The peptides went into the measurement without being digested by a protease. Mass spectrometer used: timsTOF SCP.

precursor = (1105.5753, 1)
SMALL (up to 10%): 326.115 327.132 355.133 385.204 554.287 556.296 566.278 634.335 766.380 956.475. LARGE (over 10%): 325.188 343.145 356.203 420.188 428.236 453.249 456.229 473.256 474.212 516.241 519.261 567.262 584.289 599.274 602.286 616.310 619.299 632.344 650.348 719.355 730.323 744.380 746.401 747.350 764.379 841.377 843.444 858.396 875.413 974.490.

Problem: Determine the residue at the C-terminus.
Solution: Leucine or isoleucine, i.e. L/I.

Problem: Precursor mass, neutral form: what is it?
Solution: The neutral mass is 1104.568 Da, from (m/z − 1.00728) × 1.

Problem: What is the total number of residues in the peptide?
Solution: Number of residues: 9.

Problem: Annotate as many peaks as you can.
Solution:
- 650.348: y5
- 343.145: b3 +MPN
- 456.229: b4 +I
- 584.289: b5 +Q
- 747.350: b6 +Y
- 875.413: b7 +Q
- 974.490: b8 +V
- 566.278: b5-H2O
- 567.262: b5-NH3
- 730.323: b6-NH3
- 956.475: b8-H2O
- 428.236: a4
- 556.296: a5
- 719.355: a6
- 325.188: int(PNI)
- 420.188: int(QYQ)
- 453.249: int(PNIQ)
- 519.261: int(NIQY)
- 616.310: int(PNIQY)
- 744.380: int(PNIQYQ)

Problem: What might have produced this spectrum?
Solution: MPNIQYQVI [99%]

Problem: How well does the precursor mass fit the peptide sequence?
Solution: The mass error is +3.9 ppm, as the calculated m/z is 1105.5710.

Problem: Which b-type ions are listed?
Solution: b3, b4, b5, b6, b7 and b8.

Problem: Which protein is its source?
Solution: Transcription factor Sp1 (SP1, P08047), residues 168 to 176.